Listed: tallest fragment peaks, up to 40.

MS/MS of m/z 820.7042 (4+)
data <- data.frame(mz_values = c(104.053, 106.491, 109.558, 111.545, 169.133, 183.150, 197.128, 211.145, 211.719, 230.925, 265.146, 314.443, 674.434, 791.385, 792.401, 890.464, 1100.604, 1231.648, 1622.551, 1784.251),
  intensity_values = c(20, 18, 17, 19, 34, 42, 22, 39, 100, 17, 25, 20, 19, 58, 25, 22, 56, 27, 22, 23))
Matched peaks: y7 791.385; y8 +V 890.464; y10 +PL 1100.604; y11 +M 1231.648; imm(M) 104.053
Shortlist: {"IALQELSAPLIPVFENITVMPLVGTIDTER": "60%", "something else": "40%"}

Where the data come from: Sample origin: Bacillus subtilis subsp. subtilis str. 168. Conditions of this sample: strain: 168. Proteolysis was carried out with trypsin. Run on Q Exactive.